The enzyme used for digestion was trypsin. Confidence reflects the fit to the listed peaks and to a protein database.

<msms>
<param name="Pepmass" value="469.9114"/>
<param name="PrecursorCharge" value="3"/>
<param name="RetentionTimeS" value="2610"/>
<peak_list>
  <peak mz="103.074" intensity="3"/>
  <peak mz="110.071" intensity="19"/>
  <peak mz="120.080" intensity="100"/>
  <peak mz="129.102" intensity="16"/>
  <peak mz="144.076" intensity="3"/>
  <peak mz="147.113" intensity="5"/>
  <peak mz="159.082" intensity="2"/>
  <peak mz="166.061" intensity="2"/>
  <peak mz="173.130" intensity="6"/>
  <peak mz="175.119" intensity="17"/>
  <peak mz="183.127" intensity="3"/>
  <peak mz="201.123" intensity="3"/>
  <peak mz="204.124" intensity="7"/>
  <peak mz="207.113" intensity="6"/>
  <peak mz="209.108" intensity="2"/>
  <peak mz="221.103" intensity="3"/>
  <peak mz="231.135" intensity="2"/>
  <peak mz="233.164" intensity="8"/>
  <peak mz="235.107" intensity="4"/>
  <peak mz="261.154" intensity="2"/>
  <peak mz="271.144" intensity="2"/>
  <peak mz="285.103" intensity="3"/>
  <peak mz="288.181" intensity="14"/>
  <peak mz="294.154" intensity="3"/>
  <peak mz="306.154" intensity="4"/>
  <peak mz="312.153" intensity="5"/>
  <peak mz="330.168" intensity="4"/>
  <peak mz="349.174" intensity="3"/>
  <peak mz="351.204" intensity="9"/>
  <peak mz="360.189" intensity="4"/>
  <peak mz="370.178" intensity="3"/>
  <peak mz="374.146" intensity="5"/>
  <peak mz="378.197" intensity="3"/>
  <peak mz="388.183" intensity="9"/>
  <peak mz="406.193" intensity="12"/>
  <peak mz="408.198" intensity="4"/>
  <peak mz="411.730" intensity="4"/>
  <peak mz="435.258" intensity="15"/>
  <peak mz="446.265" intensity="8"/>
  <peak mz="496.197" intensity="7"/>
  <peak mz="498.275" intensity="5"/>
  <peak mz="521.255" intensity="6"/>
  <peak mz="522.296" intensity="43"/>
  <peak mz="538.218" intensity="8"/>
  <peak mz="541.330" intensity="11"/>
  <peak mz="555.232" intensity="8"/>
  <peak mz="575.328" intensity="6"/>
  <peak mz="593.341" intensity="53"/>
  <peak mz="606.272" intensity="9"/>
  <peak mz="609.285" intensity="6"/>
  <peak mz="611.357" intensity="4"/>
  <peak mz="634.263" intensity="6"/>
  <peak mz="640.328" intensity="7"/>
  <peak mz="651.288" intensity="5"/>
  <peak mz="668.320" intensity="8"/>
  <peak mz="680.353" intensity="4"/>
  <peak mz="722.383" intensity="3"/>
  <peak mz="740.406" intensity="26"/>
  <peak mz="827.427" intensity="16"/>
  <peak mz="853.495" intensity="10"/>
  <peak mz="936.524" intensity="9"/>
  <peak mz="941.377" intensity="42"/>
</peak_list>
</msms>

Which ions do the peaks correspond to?
* 175.119 = y1
* 522.296 = y4
* 593.341 = y5
* 740.406 = y6
* 853.495 = y7
* 271.144 = b3
* 408.198 = b4
* 555.232 = b5
* 668.320 = b6
* 575.328 = y5-H2O
* 936.524 = y8-CH4SO
* 538.218 = b5-NH3
* 651.288 = b6-NH3
* 144.076 = a2
* 640.328 = a6
* 207.113 = internal SF-CO
* 235.107 = internal SF
* 285.103 = internal HM[Oxidation]
* 294.154 = internal GVH
* 110.071 = immonium H
* 120.080 = immonium F

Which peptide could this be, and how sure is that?
NGVHM[Oxidation]IFASFIR
Estimated probability: 99%
Not ruled out: nothing close

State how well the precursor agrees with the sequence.
The computed m/z is 469.9116; the error is therefore -0.4 ppm.

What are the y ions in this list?
y1, y4, y5, y6 and y7.

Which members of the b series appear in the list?
b3, b4, b5 and b6.

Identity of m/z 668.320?
The peak at m/z 668.320 is assigned to b6, which represents the first 6 residues (NGVHMI), charge 1+.